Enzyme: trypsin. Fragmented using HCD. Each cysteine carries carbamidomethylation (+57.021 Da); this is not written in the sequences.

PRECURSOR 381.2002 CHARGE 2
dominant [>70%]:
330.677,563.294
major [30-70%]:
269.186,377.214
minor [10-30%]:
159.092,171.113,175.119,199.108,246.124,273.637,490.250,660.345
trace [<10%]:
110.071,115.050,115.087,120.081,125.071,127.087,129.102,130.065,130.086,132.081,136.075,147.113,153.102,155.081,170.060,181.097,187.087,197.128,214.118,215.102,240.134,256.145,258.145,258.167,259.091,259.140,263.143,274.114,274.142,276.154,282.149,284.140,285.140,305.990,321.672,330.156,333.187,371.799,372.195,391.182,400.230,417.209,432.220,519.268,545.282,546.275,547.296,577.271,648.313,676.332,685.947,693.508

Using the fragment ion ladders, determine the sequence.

Neutral precursor mass: 760.386 Da, from m/z 381.2002 at charge 2+.

From a start of water plus a proton (19.018), the y ions read from the C-terminal end:
y1 175.119: +156.101 = R
y3 377.214: +202.095 = a gap, perhaps A + M, or T + T
y4 563.294: +186.080 = W
y5 660.345: +97.051 = P
Subtracting the last y ion from MH+: 101.05 = T

That gives TPW<202.095>R; these steps do not settle the rest.

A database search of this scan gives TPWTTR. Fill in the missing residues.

TT weighs 202.095, for the gap of 202.095.
Its calculated mass is 760.387 Da, and the precursor gives 760.386.

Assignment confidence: 0.90
Peaks accounted for: [(159.092, "immonium W"), (171.113, "a2"), (175.119, "y1"), (181.097, "b2-H2O"), (199.108, "b2"), (256.145, "PW-CO internal"), (259.140, "y2-NH3"), (273.637, "y4-NH3++"), (282.149, "y4++"), (284.140, "PW internal"), (321.672, "y5-H2O++"), (330.677, "y5++"), (372.195, "precursor-H2O++"), (377.214, "y3"), (545.282, "y4-H2O"), (563.294, "y4"), (660.345, "y5")]